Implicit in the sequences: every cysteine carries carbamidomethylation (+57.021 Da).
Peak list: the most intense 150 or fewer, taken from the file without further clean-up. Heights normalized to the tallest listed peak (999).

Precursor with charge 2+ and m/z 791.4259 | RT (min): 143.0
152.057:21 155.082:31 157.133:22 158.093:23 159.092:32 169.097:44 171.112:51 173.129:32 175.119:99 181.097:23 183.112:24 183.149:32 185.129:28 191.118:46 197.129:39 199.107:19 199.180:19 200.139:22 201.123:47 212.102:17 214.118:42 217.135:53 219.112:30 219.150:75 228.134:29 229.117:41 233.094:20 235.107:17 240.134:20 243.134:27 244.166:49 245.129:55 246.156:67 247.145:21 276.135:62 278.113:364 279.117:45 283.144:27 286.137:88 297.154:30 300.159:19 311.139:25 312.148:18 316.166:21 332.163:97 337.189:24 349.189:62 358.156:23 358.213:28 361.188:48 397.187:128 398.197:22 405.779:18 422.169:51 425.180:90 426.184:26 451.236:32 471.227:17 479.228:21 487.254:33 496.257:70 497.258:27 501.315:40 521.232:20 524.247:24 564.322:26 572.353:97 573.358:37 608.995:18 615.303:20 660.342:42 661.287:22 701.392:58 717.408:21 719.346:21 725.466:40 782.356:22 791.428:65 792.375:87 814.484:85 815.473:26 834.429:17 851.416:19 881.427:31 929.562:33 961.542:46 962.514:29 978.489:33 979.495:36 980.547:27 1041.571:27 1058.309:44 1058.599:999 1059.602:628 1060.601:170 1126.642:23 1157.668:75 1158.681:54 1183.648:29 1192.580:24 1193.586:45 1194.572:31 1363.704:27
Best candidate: GGYFVPFLEAGVGLR
Reliability: very strong
Could also be: none found
Formula: C76H112N18O19
Precursor error: +1.3 ppm
Explained intensity: 64%
Cleavages seen: 9 of 14
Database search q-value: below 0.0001
Taxon: Cupriavidus metallidurans
Stretches of unproven order: G1-Y3, G11-L14
Annotated peaks:
158.09,y1-NH3
171.11,int(GL)
175.12,y1
197.13,int(VP)
214.12,int(GVG)
217.14,int(PF-CO)
219.15,int(FV-CO)
228.13,int(AGV)
243.13,int(LE)
245.13,int(PF)
247.15,int(FV)
278.11,b3
279.12,b3 isotope
283.14,int(YF-CO)
311.14,int(YF)
358.21,int(PFL)
397.19,a4
425.18,b4
426.18,b4 isotope
487.25,int(PFLE)
496.26,a5
497.26,a5 isotope
501.32,y5
524.25,b5
572.35,y6
573.36,y6 isotope
701.39,y7
791.43,precursor^2
814.48,y8
961.54,y9
1041.57,y10-NH3
1058.60,y10
1059.60,y10 isotope
1060.60,y10 2nd isotope
1157.67,y11
1158.68,y11 isotope

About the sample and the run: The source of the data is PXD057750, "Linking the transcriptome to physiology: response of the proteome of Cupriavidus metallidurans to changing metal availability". Material from Cupriavidus metallidurans CH34 was analysed. Conditions of this sample: medium: Tris-buffered mineral salt medium with sodium gluconate. The proteins had been digested by trypsin. For these measurements the instrument was Orbitrap Exploris 480 and fragmentation was done by HCD.